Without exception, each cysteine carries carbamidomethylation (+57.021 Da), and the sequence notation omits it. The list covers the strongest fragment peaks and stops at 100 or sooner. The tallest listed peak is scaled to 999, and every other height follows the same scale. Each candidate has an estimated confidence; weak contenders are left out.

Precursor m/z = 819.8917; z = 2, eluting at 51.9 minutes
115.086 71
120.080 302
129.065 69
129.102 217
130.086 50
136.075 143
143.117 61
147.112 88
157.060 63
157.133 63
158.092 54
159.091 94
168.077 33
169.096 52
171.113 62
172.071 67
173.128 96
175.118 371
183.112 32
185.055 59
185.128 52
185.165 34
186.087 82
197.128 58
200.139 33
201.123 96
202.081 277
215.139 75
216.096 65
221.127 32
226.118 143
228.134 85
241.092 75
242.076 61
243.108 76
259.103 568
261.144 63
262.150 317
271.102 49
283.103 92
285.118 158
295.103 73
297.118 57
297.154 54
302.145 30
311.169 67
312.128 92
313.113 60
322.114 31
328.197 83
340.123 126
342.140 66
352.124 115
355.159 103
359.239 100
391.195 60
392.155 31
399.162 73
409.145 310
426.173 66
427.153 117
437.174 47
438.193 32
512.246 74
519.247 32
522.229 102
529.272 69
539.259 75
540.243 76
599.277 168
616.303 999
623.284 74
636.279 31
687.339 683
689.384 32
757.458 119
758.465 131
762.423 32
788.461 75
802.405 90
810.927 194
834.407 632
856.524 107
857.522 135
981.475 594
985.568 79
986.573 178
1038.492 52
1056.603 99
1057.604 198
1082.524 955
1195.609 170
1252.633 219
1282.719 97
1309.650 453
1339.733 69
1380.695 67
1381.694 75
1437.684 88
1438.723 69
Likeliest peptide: SNGAGGLTFFAPQESR 90%
Modified residues: none; Calculated monoisotopic mass: 1637.7798 Da; Protein's organism: Phaeodactylum tricornutum; Precursor neutral mass: 1637.769 Da; Order not fixed by the main ion series: S1-N2
Assignments:
* 120.080 = immonium F
* 129.065 = int. GA
* 143.117 = int. GL-CO
* 158.092 = y1-NH3
* 169.096 = int. AP
* 171.113 = int. GL
* 172.071 = int. NG
* 175.118 = y1
* 185.055 = b2-NH3
* 186.087 = int. GAG
* 197.128 = int. LT-H2O
* 202.081 = b2
* 215.139 = int. LT
* 226.118 = int. PQ
* 228.134 = int. GGL
* 241.092 = b3-H2O
* 242.076 = b3-NH3
* 243.108 = int. NGA
* 259.103 = b3
* 262.150 = y2
* 297.154 = int. APQ
* 312.128 = b4-H2O
* 313.113 = b4-NH3
* 355.159 = int. PQE
* 391.195 = y3
* 426.173 = b6-H2O
* 427.153 = b6-NH3
* 519.247 = y4
* 539.259 = b7-H2O
* 540.243 = b7-NH3
* 599.277 = y5-NH3
* 616.303 = y5
* 687.339 = y6
* 834.407 = y7
* 981.475 = y8
* 1082.524 = y9
* 1195.609 = y10
* 1252.633 = y11
* 1309.650 = y12
* 1380.695 = y13
* 1381.694 = y13 M+1

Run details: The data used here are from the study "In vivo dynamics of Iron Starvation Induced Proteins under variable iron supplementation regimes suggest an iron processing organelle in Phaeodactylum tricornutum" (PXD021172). In terms of species, the sample is from Phaeodactylum tricornutum. Sample details: material: cells. Digestion was done with trypsin. The peptides were measured on Q Exactive Plus.